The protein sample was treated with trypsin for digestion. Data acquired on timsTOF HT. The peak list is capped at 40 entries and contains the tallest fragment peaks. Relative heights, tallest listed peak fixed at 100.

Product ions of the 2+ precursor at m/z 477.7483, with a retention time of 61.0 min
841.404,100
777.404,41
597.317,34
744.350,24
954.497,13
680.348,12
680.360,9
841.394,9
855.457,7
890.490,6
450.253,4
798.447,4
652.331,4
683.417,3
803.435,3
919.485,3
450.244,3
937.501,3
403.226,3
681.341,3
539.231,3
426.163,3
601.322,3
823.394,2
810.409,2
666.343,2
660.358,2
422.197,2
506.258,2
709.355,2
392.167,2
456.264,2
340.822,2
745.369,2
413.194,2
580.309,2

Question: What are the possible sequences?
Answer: LPM[+15.9949]FFQR
Confidence: high, 95%

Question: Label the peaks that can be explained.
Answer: 392.167 [internal PM[+15.9949]F], 450.244 [y3], 539.231 [internal PM[+15.9949]FF], 597.317 [y4], 680.348 [y5-CH4SO], 744.350 [y5], 777.404 [y6-CH4SO], 841.404 [y6]

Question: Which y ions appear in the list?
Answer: y3, y4, y5 and y6.

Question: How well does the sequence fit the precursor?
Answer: Since the calculated m/z is 477.7469, the error works out to +2.9 ppm.

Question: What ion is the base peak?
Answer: At m/z 841.404 the ion is y6, which denotes the last 6 residues (PMFFQR), charge 1+.